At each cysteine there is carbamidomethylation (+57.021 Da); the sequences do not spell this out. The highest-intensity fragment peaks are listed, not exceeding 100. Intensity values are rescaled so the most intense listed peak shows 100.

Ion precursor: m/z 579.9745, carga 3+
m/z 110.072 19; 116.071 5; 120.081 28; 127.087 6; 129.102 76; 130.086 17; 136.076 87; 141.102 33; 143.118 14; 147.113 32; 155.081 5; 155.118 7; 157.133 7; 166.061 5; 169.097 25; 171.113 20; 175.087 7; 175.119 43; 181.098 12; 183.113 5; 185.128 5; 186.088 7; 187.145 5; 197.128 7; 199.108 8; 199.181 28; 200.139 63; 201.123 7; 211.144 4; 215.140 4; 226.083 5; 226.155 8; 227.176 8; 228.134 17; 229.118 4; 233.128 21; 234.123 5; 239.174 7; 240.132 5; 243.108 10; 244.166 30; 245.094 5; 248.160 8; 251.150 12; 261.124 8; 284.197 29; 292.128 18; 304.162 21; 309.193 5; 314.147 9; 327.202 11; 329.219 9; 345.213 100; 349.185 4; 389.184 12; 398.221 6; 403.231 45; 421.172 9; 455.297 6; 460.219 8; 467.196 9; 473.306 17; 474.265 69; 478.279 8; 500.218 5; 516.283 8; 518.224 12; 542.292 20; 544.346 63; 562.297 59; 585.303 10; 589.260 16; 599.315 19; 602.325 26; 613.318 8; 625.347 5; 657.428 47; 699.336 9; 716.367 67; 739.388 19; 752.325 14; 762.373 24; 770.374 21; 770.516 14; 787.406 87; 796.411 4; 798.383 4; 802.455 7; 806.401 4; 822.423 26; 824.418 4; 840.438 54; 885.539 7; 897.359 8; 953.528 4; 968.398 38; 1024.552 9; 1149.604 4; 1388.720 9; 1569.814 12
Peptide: APYQEYTDLLAKPTK
Estimated probability: 0.99
Modified residues: none
Chemical formula: C80H124N18O25
Mass error: +1.8 ppm
Explained intensity: 42%
Bonds covered: 12 of 14
Source protein: S5 DRBM domain-containing protein (LOC100822310, I1GLW2)
Taxon: Brachypodium distachyon
Precursor neutral mass: 1736.902 Da
Identified fragments: 116.071 y2-NH3²⁺, 129.102 y1-H2O, 130.086 y1-NH3, 136.076 imm(Y), 141.102 a2, 147.113 y1, 169.097 b2, 248.160 y2, 304.162 a3, 314.147 b3-H2O, 327.202 y3-H2O, 329.219 y6²⁺, 345.213 y3, 389.184 int(PYQ), 421.172 int(YQE), 455.297 y4-H2O, 460.219 b4, 473.306 y4, 518.224 int(PYQE), 544.346 y5, 589.260 b5, 657.428 y6, 752.325 b6, 770.516 y7, 787.406 b14-H2O²⁺, 796.411 b14²⁺, 885.539 y8, 968.398 b8, 1569.814 y13

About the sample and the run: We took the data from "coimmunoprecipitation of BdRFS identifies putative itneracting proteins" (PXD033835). Derived from Brachypodium distachyon. The sample: material: leaf; health: healthy; extract: co-immunoprecipitation eluate, in-gel trypsin digest. Digest: trypsin. The mass spectrometer was Q Exactive HF. Fragment m/z values are singly charged equivalents where a charge could be assigned, and as recorded otherwise.